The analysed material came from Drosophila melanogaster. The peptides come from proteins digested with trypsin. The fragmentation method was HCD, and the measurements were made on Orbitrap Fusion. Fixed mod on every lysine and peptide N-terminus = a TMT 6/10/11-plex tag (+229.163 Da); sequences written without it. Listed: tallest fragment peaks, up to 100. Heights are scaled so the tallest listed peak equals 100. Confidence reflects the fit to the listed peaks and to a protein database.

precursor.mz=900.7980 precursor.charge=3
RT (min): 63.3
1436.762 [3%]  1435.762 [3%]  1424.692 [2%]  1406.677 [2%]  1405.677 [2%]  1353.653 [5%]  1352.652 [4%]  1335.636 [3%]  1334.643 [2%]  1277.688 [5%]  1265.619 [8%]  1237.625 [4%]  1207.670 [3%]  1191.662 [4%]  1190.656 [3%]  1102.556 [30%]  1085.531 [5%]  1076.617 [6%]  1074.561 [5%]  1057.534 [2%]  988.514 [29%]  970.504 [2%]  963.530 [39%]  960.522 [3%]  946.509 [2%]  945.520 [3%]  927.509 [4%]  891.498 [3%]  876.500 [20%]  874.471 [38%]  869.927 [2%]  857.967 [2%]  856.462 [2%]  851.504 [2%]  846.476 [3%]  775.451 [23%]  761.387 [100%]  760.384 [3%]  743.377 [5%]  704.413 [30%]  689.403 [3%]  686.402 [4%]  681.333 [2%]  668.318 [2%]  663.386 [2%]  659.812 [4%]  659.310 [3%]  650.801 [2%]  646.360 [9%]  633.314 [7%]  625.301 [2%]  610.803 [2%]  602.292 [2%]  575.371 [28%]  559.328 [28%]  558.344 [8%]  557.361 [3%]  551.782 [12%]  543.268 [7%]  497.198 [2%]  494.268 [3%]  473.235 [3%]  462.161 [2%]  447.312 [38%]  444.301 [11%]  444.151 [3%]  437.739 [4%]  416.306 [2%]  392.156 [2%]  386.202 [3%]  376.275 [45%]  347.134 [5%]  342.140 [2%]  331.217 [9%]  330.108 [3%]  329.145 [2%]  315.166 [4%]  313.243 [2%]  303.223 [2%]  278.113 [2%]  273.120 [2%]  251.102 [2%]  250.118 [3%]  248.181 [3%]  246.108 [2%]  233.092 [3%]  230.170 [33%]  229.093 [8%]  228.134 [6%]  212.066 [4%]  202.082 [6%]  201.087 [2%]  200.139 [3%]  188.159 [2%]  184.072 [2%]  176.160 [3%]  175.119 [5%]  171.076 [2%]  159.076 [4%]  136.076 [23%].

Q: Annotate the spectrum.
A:
* 761.387 = b5
* 376.275 = y1
* 963.530 = y7
* 447.312 = y2
* 874.471 = b6
* 230.170 = whole tag
* 704.413 = y4
* 1102.556 = b8
* 988.514 = b7
* 559.328 = b3
* 575.371 = y3
* 775.451 = y5
* 136.076 = immonium Y
* 876.500 = y6
* 444.301 = b2
* 331.217 = b1
* 646.360 = b4
* 1265.619 = b9
* 229.093 = internal-NN
* 558.344 = y3-NH3
* 202.082 = internal-SN
* 228.134 = internal-IN
* 1076.617 = y8
* 1085.531 = b8-NH3
* 743.377 = b5-H2O
* 1074.561 = a8
* 1277.688 = y10
* 1353.653 = b10 isotope
* 686.402 = y4-H2O
* 315.166 = internal-SNL
* 1237.625 = a9
* 1352.652 = b10
* 1191.662 = y9 isotope
* 159.076 = internal-SA
* 846.476 = a6
* 233.092 = internal-YS-H2O
* 960.522 = a7
* 1190.656 = y9
* 945.520 = y7-H2O
* 200.139 = internal-IN-CO
* 1436.762 = y12 isotope
* 1335.636 = b10-NH3
* 250.118 = internal-NY-CO
* 386.202 = internal-ASNL
* 557.361 = y3-H2O
* 1435.762 = y12
* 184.072 = internal-SN-H2O
* 278.113 = internal-NY
* 392.156 = internal-NNY
* 303.223 = a1
* 946.509 = y7-NH3
* 1406.677 = b11-H2O isotope
* 273.120 = internal-ASN
* 970.504 = y16++
* 416.306 = a2
* 1334.643 = b10-H2O
* 329.145 = internal-AEQ
* 251.102 = internal-YS
* 856.462 = b6-H2O
* 201.087 = internal-AE
* 1405.677 = b11-H2O
* 246.108 = internal-SAS

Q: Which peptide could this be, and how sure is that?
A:
1. TIDSDINNYSASNLSTAEQAK - very strong, 99%

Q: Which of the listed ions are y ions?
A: y1, y2, y3, y4, y5, y6, y7, y8, y9, y10, y12 and y16.

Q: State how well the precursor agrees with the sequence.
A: By calculation the m/z is 900.7958, which means an error of +2.4 ppm.

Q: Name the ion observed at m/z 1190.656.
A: At m/z 1190.656: y9, corresponding to the last 9 residues (NLSTAEQAK), charge 1+.

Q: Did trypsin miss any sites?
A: It has none.